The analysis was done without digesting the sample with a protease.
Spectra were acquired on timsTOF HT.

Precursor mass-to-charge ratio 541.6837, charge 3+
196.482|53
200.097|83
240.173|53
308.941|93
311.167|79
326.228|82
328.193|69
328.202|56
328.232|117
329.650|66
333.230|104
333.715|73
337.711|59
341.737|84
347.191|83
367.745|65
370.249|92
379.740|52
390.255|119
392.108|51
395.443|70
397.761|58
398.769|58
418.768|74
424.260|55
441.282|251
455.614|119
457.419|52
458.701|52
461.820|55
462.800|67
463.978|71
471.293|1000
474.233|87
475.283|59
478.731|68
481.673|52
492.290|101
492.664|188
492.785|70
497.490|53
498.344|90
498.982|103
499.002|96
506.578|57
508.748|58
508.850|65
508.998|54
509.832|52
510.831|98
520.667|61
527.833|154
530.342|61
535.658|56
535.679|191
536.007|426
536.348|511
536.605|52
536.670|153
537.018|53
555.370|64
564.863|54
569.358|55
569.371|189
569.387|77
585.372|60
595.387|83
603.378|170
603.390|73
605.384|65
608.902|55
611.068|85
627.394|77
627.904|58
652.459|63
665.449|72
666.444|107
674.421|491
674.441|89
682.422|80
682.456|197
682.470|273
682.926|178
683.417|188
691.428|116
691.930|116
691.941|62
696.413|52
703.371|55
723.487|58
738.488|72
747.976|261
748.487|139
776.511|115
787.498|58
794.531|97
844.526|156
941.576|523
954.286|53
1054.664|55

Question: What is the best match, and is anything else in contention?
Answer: KIQAKLPGIAKKKAE
Certainty: very strong, 99%

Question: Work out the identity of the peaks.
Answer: 328.232 (int AKK), 337.711 (y(6)^2), 341.737 (b(6)^2), 347.191 (y(3)), 370.249 (b(3)), 390.255 (b(7)^2), 418.768 (b(8)^2), 424.260 (b(4)-NH3), 441.282 (b(4)), 471.293 (y(9)^2), 475.283 (y(4)), 498.982 (y(14)^3), 510.831 (b(10)^2), 527.833 (y(10)^2), 535.679 (p-H2O^3), 536.007 (p-NH3^3), 569.371 (b(5)), 585.372 (y(5)-H2O), 595.387 (int PGIAKK), 603.378 (y(5)), 627.394 (y(12)^2), 674.421 (y(6)), 682.422 (y(13)-H2O^2), 682.456 (b(6)), 682.926 (y(13)-NH3^2), 691.428 (y(13)^2), 691.930 (y(13)^2+i), 738.488 (b(14)^2), 747.976 (y(14)^2), 787.498 (y(7)), 844.526 (y(8)), 941.576 (y(9)), 1054.664 (y(10))